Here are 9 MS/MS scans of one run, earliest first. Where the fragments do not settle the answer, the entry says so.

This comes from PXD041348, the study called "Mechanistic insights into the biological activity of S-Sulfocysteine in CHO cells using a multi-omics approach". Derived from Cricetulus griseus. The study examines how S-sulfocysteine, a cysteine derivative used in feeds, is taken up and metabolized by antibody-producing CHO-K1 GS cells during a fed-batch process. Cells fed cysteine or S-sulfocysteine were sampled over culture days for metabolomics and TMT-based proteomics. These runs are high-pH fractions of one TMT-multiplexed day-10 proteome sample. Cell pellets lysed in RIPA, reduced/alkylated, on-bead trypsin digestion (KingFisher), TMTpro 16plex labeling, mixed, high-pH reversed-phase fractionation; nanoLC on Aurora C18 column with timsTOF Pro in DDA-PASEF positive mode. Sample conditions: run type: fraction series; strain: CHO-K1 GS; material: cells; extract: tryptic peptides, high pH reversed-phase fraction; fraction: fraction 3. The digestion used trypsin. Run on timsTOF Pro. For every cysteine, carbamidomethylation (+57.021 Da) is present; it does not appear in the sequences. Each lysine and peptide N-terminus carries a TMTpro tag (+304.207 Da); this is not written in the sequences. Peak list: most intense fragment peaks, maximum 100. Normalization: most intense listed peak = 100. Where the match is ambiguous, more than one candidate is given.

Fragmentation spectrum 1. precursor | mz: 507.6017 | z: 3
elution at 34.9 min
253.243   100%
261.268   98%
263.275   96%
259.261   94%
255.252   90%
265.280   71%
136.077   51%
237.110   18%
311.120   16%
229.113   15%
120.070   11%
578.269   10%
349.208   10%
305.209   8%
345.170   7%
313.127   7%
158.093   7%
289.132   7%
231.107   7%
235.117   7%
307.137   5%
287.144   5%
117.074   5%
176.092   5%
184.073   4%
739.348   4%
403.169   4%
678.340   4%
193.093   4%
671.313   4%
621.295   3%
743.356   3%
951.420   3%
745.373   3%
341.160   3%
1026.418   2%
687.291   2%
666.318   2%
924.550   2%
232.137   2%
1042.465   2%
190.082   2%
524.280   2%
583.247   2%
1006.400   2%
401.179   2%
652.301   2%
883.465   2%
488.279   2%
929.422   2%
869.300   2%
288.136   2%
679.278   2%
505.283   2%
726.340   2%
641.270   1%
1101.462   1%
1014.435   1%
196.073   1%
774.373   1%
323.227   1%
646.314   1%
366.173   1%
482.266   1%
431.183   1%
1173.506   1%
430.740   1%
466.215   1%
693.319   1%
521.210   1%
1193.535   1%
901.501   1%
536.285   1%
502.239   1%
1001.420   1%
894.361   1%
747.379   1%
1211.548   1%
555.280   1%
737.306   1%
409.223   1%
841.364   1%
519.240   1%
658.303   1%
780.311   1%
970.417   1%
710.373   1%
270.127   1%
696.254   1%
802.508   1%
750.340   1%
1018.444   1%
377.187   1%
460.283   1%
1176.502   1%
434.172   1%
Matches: no confident match

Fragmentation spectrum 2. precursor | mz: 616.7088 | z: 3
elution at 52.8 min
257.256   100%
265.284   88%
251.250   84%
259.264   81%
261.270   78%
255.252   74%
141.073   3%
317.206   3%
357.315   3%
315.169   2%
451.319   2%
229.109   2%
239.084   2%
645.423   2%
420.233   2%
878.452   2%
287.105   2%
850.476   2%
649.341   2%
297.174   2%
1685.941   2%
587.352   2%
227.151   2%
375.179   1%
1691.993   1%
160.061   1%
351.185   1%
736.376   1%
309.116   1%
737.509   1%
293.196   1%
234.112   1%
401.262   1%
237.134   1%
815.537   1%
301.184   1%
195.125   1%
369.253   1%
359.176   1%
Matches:
1) DASASAASKK [75%]
What each peak is:
  451.32 y1
  420.23 b1
  649.34 b4
  736.38 b5
  878.45 b7

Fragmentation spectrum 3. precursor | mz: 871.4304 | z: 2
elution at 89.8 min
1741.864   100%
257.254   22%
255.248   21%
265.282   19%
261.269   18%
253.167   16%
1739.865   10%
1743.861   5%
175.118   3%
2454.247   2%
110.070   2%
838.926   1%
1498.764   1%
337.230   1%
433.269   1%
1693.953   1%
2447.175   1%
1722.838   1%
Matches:
1) QLQCEFCPVTR [55%]
What each peak is:
  175.12 y1
  433.27 b1
  1741.86 precursor

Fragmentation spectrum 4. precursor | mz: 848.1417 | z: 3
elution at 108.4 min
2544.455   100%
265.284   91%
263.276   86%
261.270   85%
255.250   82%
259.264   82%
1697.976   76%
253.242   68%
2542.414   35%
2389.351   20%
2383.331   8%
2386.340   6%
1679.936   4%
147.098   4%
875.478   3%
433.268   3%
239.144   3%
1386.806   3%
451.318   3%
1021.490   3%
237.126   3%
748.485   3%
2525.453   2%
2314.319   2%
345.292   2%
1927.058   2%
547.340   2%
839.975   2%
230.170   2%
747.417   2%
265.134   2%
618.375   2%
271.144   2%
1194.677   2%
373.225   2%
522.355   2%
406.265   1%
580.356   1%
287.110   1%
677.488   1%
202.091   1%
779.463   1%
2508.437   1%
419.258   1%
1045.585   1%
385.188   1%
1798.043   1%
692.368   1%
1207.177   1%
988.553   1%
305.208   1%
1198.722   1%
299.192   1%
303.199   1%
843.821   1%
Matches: no confident match
Some peaks fit a peptide that may have been co-isolated: ELAEQLGLSTGEKEK [z=3] - y1 451.32, b2 547.34, b3 618.38, b4 747.42, b5 875.48, b7 1045.59, y5 1198.72, y7 1386.81

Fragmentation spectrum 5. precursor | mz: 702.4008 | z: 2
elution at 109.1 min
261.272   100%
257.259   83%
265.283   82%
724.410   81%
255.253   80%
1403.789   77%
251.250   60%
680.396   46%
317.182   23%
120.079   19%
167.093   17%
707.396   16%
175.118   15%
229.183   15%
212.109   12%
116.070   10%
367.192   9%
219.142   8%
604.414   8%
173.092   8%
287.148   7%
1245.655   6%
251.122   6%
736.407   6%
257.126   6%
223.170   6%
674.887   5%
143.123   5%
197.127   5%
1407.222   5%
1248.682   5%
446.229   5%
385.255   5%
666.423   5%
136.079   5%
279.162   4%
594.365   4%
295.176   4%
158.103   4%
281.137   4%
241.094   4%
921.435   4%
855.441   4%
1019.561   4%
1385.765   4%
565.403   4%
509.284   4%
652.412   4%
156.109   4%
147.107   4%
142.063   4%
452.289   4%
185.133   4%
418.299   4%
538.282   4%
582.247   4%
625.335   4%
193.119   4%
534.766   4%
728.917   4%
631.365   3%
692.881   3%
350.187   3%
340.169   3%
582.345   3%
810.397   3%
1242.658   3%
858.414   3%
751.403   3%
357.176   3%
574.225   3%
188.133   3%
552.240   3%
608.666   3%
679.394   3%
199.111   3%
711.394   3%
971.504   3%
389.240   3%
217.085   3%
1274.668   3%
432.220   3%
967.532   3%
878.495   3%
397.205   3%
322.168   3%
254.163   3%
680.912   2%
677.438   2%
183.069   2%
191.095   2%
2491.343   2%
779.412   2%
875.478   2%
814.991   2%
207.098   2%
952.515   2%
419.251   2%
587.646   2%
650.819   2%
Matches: unassigned

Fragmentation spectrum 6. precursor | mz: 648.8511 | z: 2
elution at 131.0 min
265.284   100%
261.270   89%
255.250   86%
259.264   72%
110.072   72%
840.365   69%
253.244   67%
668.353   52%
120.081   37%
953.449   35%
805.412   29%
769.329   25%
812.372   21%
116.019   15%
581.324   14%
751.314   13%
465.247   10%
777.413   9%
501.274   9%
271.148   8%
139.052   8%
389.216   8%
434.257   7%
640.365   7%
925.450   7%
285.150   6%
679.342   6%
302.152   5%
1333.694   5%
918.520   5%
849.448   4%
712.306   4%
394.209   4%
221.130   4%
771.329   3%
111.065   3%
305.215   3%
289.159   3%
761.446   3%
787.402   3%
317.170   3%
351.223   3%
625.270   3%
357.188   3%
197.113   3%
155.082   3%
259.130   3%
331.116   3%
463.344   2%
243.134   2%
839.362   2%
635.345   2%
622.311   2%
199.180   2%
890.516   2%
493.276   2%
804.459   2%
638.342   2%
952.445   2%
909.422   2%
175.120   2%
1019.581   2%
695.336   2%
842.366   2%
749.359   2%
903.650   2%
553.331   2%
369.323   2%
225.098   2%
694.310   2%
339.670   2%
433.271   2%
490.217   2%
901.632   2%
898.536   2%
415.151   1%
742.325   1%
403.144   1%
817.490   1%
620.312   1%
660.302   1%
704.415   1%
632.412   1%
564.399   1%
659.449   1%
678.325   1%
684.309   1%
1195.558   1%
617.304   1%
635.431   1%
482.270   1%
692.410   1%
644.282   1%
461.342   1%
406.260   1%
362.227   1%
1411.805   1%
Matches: no peptide assigned

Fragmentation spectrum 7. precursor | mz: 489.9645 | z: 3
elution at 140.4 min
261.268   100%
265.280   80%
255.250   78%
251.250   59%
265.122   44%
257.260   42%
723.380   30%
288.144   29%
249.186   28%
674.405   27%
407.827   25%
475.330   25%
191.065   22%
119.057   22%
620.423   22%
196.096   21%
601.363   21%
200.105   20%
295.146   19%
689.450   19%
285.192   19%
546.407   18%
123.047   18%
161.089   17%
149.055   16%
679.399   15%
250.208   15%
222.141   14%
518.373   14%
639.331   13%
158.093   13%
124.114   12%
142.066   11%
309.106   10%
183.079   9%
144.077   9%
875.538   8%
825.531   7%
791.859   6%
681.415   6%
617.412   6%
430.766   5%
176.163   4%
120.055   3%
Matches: no reliable match

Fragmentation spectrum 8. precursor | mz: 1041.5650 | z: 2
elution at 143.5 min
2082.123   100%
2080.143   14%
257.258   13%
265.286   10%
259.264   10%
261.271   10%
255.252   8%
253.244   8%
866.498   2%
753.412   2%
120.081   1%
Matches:
1) YLGDLTPLQESCLIR [60%]
What each peak is:
  753.41 b4
  866.50 b5
  2082.12 precursor

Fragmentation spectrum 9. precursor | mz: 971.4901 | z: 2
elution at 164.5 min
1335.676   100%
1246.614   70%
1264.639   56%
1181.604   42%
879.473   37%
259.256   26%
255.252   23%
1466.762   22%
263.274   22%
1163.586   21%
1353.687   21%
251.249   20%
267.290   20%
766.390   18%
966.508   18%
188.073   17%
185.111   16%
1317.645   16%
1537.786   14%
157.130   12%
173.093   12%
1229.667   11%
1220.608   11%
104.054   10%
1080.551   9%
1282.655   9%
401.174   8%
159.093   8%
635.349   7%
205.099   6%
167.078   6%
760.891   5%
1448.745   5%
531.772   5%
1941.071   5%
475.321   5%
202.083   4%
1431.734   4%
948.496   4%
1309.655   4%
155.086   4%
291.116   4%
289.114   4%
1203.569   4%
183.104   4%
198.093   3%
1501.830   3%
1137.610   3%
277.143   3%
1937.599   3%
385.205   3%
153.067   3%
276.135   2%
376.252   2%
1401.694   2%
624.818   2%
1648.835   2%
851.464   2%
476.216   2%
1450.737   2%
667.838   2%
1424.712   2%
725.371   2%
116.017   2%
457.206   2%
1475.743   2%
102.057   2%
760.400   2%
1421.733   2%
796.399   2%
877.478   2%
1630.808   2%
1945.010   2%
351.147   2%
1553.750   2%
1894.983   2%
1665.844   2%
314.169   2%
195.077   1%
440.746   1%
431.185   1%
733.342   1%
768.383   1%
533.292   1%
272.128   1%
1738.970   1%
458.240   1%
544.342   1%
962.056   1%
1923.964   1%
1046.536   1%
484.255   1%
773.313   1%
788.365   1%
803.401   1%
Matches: no confident match